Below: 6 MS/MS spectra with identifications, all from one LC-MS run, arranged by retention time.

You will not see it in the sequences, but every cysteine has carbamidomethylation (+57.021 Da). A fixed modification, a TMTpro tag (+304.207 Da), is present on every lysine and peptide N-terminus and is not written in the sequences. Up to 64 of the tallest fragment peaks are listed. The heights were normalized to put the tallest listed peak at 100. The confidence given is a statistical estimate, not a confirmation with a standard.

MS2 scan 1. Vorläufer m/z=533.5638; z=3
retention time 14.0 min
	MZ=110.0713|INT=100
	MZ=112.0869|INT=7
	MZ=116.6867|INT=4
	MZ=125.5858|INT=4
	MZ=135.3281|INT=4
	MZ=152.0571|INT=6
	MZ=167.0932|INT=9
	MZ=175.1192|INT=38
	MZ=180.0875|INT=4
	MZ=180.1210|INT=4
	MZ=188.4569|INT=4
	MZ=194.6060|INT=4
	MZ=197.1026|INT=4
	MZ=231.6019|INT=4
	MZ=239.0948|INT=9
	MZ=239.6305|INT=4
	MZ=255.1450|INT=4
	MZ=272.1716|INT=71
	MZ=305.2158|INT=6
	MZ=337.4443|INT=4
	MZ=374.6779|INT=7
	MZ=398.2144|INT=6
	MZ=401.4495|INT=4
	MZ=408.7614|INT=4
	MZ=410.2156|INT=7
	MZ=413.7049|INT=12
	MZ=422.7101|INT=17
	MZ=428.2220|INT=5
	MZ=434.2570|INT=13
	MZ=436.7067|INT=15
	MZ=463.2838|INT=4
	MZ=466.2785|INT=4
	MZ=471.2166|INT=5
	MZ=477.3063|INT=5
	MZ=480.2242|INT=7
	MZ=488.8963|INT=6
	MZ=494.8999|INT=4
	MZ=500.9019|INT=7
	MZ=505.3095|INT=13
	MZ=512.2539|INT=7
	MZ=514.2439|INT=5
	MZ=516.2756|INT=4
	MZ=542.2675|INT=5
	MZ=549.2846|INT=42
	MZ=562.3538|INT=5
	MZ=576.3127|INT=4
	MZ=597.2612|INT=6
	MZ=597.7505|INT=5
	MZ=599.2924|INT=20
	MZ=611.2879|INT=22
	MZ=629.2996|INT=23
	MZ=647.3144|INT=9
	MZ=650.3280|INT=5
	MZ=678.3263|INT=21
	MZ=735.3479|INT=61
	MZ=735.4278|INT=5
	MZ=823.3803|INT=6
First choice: EDEGHSNSS[+79.9663]PR - high; alternatively EDEGHSNS[+79.9663]SPR - very low
Identified fragments (first sequence):
  110.0713 immonium H
  112.0869 immonium R-NH3
  175.1192 y1
  255.1450 y2-NH3
  272.1716 y2
  305.2158 whole tag
  428.2220 y4-H3PO4
  434.2570 b1
  436.7067 b5^2+
  471.2166 b6-H2O^2+
  480.2242 b6^2+
  500.9019 prec-H3PO4^3+
  542.2675 y5-H3PO4
  549.2846 b2
  629.2996 y6-H3PO4
  650.3280 a3
  678.3263 b3
  735.3479 b4
  823.3803 y8-H3PO4

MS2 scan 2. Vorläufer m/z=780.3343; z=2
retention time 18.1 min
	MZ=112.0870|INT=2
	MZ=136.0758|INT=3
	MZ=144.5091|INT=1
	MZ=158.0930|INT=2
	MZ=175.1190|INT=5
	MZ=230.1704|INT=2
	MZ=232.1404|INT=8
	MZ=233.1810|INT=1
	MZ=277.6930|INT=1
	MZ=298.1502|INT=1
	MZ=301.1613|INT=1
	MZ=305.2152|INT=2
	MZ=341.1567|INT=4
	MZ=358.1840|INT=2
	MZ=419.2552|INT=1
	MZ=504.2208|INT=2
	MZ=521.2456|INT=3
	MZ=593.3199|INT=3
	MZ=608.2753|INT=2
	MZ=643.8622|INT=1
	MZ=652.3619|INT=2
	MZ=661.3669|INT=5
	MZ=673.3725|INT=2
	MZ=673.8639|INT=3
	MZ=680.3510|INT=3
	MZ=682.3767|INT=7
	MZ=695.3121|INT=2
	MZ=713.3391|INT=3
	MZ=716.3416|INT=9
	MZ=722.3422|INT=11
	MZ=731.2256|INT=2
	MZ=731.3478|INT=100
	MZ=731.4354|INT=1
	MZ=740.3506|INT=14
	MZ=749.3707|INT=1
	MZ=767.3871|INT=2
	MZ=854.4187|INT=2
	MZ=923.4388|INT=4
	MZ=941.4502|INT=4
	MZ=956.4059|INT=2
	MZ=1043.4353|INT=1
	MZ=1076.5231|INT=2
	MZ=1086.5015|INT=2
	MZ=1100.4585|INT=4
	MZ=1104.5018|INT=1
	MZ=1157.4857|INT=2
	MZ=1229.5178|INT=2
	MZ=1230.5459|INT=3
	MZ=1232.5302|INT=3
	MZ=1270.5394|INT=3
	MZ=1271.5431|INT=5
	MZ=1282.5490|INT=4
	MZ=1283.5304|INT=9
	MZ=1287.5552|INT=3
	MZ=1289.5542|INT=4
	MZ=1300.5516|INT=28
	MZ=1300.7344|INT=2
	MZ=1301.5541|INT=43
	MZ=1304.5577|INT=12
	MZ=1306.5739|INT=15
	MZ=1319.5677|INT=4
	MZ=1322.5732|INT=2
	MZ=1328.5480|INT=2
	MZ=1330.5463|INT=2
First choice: GGSSSSSSYGS[+79.9663]GR - very high
Identified fragments:
  112.0870 immonium R-NH3
  136.0758 immonium Y
  158.0930 y1-NH3
  175.1190 y1
  232.1404 y2
  301.1613 y3-H3PO4
  305.2152 whole tag
  358.1840 y4-H3PO4
  419.2552 b2
  521.2456 y5-H3PO4
  593.3199 b4
  608.2753 y6-H3PO4
  652.3619 a5
  680.3510 b5
  695.3121 y7-H3PO4
  731.3478 prec-H3PO4^2+
  749.3707 b6-H2O
  767.3871 b6
  854.4187 b7
  923.4388 b8-H2O
  941.4502 b8
  956.4059 y10-H3PO4
  1043.4353 y11-H3PO4
  1076.5231 a9
  1086.5015 b9-H2O
  1100.4585 y12-H3PO4
  1104.5018 b9
  1230.5459 b11-H3PO4
  1328.5480 b11

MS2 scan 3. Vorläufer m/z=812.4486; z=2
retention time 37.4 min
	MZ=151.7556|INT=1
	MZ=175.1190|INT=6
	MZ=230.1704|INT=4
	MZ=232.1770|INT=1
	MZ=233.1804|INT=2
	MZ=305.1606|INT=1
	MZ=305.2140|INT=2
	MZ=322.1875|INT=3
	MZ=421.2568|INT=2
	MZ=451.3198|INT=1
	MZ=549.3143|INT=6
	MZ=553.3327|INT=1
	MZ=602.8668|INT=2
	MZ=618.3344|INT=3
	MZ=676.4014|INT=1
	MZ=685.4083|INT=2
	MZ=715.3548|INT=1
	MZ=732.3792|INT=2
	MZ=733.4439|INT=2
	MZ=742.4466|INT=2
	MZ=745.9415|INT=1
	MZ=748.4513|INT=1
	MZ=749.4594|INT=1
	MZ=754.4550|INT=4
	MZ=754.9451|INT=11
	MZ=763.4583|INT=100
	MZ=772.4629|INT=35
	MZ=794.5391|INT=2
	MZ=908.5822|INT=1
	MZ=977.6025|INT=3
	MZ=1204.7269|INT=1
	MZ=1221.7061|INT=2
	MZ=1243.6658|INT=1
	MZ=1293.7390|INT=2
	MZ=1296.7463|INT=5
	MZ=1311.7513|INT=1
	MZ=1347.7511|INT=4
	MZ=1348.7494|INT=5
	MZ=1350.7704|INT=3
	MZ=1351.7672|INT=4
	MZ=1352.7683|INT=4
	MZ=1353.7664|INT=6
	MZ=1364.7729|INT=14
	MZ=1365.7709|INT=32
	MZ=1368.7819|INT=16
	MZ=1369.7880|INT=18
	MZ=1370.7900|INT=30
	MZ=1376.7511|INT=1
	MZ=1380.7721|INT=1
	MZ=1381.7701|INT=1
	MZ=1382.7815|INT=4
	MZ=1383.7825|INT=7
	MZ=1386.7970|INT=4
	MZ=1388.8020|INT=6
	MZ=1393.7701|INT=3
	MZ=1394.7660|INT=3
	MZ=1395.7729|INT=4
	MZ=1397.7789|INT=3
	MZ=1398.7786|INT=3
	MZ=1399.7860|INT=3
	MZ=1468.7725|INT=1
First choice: GKNS[+79.9663]QVFR - high
Identified fragments:
  175.1190 y1
  305.1606 y2-NH3
  305.2140 whole tag
  322.1875 y2
  421.2568 y3
  549.3143 y4
  553.3327 b5-H3PO4^2+
  602.8668 b6-H3PO4^2+
  618.3344 y5-H3PO4
  676.4014 b7-H3PO4^2+
  732.3792 y6-H3PO4
  763.4583 prec-H3PO4^2+
  794.5391 b2
  908.5822 b3
  977.6025 b4-H3PO4
  1204.7269 b6-H3PO4

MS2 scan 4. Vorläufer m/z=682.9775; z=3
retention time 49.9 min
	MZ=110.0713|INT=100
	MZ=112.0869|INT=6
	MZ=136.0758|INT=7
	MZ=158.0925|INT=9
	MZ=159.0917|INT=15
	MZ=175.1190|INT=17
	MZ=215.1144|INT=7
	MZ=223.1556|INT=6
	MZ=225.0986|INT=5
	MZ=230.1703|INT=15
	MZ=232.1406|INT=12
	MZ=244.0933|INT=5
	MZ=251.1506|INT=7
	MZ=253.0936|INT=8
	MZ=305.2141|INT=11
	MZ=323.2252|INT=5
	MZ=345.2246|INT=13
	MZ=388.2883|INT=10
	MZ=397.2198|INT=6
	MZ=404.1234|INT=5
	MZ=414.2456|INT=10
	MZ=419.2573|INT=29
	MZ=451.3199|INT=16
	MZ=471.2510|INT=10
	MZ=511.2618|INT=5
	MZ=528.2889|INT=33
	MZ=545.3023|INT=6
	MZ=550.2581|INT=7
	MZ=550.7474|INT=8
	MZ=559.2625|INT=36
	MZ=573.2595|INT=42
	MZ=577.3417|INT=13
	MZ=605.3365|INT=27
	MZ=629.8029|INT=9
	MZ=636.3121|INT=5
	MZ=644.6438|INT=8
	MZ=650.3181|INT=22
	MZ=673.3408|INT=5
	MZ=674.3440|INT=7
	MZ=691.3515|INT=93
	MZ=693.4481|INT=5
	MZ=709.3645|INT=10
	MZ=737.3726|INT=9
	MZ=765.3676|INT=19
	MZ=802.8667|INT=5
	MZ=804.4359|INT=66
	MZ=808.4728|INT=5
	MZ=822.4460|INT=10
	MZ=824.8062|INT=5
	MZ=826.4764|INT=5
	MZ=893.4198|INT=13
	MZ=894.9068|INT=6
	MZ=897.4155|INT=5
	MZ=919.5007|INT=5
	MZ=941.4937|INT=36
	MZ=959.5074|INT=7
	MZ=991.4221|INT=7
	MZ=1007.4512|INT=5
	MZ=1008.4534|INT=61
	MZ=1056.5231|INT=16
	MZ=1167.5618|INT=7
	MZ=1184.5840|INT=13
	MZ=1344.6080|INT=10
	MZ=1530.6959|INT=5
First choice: NWCQDHLYNS[+79.9663]LGR - very high
Identified fragments:
  110.0713 immonium H
  112.0869 immonium R-NH3
  136.0758 immonium Y
  158.0925 y1-NH3
  159.0917 immonium W
  175.1190 y1
  215.1144 y2-NH3
  223.1556 int HL-CO
  225.0986 int DH-CO
  232.1406 y2
  244.0933 int QD
  251.1506 int HL
  253.0936 int DH
  305.2141 whole tag
  345.2246 y3
  404.1234 int CQD
  414.2456 y4-H3PO4
  419.2573 b1
  471.2510 y8-H3PO4^2+
  528.2889 y5-H3PO4
  573.2595 b6^2+
  577.3417 a2
  605.3365 b2
  629.8029 b7^2+
  650.3181 prec-H3PO4^3+
  691.3515 y6-H3PO4
  737.3726 a3
  765.3676 b3
  802.8667 b10-H3PO4^2+
  804.4359 y7-H3PO4
  893.4198 b4
  941.4937 y8-H3PO4
  991.4221 b5-NH3
  1008.4534 b5
  1056.5231 y9-H3PO4
  1184.5840 y10-H3PO4
  1344.6080 y11-H3PO4
  1530.6959 y12-H3PO4

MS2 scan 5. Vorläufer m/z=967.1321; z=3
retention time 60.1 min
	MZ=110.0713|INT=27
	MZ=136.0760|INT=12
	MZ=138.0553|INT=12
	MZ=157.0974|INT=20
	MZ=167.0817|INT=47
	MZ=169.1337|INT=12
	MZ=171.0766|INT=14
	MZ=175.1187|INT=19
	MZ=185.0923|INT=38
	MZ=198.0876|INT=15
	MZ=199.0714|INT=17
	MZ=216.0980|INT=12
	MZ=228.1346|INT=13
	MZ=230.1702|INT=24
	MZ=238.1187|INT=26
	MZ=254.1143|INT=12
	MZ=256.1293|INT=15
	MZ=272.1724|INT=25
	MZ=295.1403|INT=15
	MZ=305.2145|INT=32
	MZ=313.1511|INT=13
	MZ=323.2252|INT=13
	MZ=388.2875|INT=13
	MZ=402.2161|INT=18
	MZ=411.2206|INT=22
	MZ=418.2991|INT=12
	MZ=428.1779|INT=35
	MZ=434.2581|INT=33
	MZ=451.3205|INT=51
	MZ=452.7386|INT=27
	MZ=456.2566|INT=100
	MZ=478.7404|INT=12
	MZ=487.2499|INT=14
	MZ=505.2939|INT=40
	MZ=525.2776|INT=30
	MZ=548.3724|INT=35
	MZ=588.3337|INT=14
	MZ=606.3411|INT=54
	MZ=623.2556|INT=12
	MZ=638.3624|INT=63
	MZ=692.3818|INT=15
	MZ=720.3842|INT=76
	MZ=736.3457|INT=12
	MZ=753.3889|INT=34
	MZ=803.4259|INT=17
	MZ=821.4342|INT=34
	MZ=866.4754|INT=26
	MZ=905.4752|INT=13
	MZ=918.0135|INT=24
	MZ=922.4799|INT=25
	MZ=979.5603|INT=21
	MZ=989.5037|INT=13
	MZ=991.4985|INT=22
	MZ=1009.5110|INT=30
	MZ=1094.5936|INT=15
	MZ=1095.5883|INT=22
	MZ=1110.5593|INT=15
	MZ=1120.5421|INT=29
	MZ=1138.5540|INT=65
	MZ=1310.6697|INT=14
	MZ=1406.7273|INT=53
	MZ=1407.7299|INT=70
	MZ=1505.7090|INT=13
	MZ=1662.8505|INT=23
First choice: EATNTTSEPSAPSQDLLDLS[+79.9663]PSPR as its M+2 isotope - very high
Identified fragments:
  157.0974 int PS-CO
  167.0817 int PS-H2O
  175.1187 y1
  185.0923 int PS
  198.0876 int TN-H2O
  216.0980 int TN
  238.1187 int PSA-H2O
  256.1293 int PSA
  272.1724 y2
  295.1403 int PSQ-H2O
  305.2145 whole tag
  313.1511 int PSQ
  428.1779 int PSQD
  434.2581 b1
  456.2566 y4
  505.2939 b2
  525.2776 y5-H3PO4
  588.3337 b3-H2O
  606.3411 b3
  623.2556 y5
  638.3624 y6-H3PO4
  720.3842 b4
  736.3457 y6
  753.3889 y7-H3PO4
  803.4259 b5-H2O
  821.4342 b5
  866.4754 y8-H3PO4
  922.4799 b6
  979.5603 y9-H3PO4
  991.4985 b7-H2O
  1009.5110 b7
  1094.5936 y10-H3PO4
  1095.5883 y10-H3PO4 M+1
  1110.5593 a8
  1120.5421 b8-H2O
  1138.5540 b8
  1406.7273 y13-H3PO4
  1407.7299 y13-H3PO4 M+1

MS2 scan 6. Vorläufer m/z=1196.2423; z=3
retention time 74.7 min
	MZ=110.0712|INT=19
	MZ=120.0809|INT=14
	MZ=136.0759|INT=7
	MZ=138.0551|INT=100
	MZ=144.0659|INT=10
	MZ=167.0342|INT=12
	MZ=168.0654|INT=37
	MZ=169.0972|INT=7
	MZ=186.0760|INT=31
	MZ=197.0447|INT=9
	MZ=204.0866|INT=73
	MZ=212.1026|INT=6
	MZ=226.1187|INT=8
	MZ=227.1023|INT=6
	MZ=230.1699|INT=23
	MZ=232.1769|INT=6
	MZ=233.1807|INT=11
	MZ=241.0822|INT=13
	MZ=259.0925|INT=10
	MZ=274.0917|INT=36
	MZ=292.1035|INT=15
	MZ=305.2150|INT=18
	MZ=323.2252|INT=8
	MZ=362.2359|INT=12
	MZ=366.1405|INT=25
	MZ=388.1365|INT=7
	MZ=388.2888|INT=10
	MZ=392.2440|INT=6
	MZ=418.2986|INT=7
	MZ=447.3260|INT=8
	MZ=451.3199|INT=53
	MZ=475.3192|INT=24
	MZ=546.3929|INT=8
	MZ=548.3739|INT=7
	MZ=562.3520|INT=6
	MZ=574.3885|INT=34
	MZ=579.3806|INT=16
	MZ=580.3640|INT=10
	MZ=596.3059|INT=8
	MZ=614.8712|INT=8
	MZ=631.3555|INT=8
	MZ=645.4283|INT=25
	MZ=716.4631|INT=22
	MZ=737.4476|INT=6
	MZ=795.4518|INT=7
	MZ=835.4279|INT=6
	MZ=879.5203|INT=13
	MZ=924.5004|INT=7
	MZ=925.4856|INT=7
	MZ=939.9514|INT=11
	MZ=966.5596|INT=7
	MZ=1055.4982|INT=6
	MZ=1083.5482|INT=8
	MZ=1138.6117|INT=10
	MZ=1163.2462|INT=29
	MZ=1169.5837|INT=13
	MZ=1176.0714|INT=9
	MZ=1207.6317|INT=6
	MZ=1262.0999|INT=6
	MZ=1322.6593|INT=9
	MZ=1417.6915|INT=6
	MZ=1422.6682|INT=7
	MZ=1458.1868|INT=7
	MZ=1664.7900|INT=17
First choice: GLVAAYSGDS[+79.9663]DNEEELVERLESEEEK as its M+1 isotope - high
Identified fragments:
  136.0759 immonium Y
  305.2150 whole tag
  362.2359 b1
  388.1365 int EEE
  447.3260 a2
  451.3199 y1
  475.3192 b2
  546.3929 a3
  562.3520 y2-H2O
  574.3885 b3
  580.3640 y2
  645.4283 b4
  716.4631 b5
  879.5203 b6
  925.4856 y5
  966.5596 b7
  1083.5482 y15^2+
  1138.6117 b9
  1163.2462 prec-H3PO4^3+
  1207.6317 b10-H3PO4
  1322.6593 b11-H3PO4

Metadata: Source species: Homo sapiens. The sample: strain: HEC-50B; material: cells; time: 12 days culture; extract: phosphopeptides (Fe-NTA enrichment); mixed conditions: wild type and MAPK14 knockout, 2D monolayer and 3D spheroid; fraction: 4. Cleaved with trypsin. Run on Orbitrap Exploris 480, fragmented with HCD.